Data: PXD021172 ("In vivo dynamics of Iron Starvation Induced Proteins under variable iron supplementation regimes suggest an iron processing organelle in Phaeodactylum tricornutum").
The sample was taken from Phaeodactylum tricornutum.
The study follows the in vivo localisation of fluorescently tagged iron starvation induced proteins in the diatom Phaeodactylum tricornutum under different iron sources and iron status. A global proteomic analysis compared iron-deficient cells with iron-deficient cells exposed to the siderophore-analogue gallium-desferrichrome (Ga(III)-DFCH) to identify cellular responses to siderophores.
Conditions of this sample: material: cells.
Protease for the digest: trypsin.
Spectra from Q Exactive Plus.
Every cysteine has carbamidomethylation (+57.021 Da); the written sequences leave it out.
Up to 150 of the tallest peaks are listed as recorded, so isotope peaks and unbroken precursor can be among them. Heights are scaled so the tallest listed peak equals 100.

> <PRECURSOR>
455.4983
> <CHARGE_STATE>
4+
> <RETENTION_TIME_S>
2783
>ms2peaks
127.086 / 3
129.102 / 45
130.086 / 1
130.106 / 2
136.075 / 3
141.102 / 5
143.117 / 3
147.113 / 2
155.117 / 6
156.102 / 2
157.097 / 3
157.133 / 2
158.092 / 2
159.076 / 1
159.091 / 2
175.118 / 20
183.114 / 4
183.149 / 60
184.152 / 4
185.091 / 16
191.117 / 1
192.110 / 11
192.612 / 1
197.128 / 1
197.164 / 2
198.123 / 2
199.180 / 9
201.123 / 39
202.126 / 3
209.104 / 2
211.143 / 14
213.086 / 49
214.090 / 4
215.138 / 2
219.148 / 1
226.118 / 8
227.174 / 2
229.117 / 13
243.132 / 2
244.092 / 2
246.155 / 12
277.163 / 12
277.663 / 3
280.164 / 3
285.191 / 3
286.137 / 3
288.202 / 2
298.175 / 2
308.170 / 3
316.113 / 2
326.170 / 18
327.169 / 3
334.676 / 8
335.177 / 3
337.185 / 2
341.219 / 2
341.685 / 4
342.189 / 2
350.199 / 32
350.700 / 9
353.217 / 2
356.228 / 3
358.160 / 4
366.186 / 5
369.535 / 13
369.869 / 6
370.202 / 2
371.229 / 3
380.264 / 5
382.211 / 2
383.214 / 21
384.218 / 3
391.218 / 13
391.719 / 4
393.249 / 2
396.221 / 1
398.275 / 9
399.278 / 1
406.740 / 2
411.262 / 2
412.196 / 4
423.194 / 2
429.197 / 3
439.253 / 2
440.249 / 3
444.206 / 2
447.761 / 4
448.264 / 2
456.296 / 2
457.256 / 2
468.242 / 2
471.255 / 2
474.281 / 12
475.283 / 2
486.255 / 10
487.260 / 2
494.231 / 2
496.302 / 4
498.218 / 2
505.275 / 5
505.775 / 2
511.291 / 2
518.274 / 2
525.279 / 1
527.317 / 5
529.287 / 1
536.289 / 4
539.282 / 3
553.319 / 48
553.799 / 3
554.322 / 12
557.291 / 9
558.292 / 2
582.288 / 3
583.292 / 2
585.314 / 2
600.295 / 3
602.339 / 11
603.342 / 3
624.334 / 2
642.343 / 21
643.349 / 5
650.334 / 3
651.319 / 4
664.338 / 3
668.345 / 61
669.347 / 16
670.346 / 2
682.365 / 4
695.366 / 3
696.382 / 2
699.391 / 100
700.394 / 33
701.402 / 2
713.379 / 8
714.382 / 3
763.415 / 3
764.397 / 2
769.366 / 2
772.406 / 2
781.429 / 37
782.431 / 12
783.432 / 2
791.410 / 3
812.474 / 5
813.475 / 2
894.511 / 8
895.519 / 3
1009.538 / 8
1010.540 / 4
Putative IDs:
1) GVKIEDAPDIIDGLHAR (prob. 0.99)
Elemental formula: C79H131N23O26
Share of listed intensity explained: 62%
Bonds covered: 15 of 16
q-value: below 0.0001
Protein match: Ferredoxin--nitrite reductase, chloroplastic (PTTT1_LOCUS13892, A0A8J9SIH4)
Species: Phaeodactylum tricornutum
Peak annotations: 129.102 a2, 130.106 a2 isotope, 157.097 b2, 158.092 y1-NH3, 175.118 y1, 185.091 int(PD-CO), 192.110 y3++, 192.612 y3++ isotope, 199.180 int(II-CO), 201.123 int(DI-CO), 202.126 int(DI-CO) isotope, 209.104 int(HA), 213.086 int(PD), 214.090 int(PD) isotope, 215.138 int(IE-CO), 227.174 int(II), 229.117 int(DI), 243.132 int(IE), 246.155 y2, 277.163 y5++, 277.663 y5++ isotope, 285.191 b3, 286.137 int(IDG), 308.170 int(GLH), 316.113 int(EDA), 326.170 int(PDI), 334.676 y6++, 335.177 y6++ isotope, 337.185 y9+++, 353.217 int(KIE-H2O), 358.160 int(IED), 366.186 y3-NH3, 369.535 y10+++, 369.869 y10+++ isotope, 370.202 y10+++ 2nd isotope, 371.229 int(KIE), 380.264 b4-H2O, 382.211 y7-H2O++, 383.214 y3, 384.218 y3 isotope, 391.218 y7++, 391.719 y7++ isotope, 398.275 b4, 399.278 b4 isotope, 423.194 int(DGLH), 429.197 int(IEDA), 439.253 int(PDII), 447.761 y8++, 448.264 y8++ isotope, 486.255 int(KIED), 487.260 int(KIED) isotope, 496.302 y4, 505.275 y9++, 505.775 y9++ isotope, 525.279 b15+++, 527.317 b5, 536.289 y5-NH3, 553.319 y5, 553.799 y10++, 554.322 y5 isotope, 624.334 b6-H2O, 642.343 b6, 643.349 b6 isotope, 650.334 y6-H2O, 651.319 y6-NH3, 668.345 y6, 669.347 y6 isotope, 670.346 y6 2nd isotope, 695.366 b7-H2O, 713.379 b7, 714.382 b7 isotope, 763.415 y7-H2O, 764.397 y7-NH3, 781.429 y7, 782.431 y7 isotope, 783.432 y7 2nd isotope, 894.511 y8, 895.519 y8 isotope, 1009.538 y9, 1010.540 y9 isotope